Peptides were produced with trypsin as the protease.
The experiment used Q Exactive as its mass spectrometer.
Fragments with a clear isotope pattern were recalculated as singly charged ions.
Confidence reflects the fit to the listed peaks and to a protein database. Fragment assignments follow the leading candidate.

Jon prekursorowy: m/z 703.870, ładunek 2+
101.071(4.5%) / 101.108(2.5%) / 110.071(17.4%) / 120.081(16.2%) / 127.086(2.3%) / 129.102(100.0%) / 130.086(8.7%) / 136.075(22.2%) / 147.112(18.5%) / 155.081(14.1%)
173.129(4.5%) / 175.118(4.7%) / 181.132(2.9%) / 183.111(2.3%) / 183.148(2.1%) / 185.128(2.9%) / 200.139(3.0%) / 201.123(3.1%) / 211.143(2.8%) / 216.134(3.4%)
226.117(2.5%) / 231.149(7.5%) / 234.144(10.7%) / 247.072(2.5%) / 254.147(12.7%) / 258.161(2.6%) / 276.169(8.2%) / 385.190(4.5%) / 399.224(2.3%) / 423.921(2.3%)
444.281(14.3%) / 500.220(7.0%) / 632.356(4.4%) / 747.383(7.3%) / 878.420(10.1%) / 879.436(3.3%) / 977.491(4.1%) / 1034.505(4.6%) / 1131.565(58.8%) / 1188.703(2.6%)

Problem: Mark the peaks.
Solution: 147.112 [y1], 234.144 [y2], 444.281 [y4], 632.356 [y6], 747.383 [y7], 878.420 [y8], 977.491 [y9], 1034.505 [y10], 1131.565 [y11], 276.169 [b2], 129.102 [y1-H2O], 130.086 [y1-NH3], 216.134 [y2-H2O], 258.161 [b2-H2O], 101.108 [a1], 127.086 [internal PG-CO], 155.081 [internal PG], 173.129 [internal LS-CO], 183.111 [internal LS-H2O], 183.148 [internal PL-CO], 201.123 [internal LS], 211.143 [internal PL], 247.072 [internal MD], 254.147 [internal PGV], 385.190 [internal PGVM], 399.224 [internal STPL], 120.081 [imm(F)]

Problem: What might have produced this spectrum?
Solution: KFPGVMDSTPLSK
Est. probability: 99%
Alternatives: n/a

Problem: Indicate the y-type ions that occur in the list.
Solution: y1, y2, y4, y6, y7, y8, y9, y10 and y11.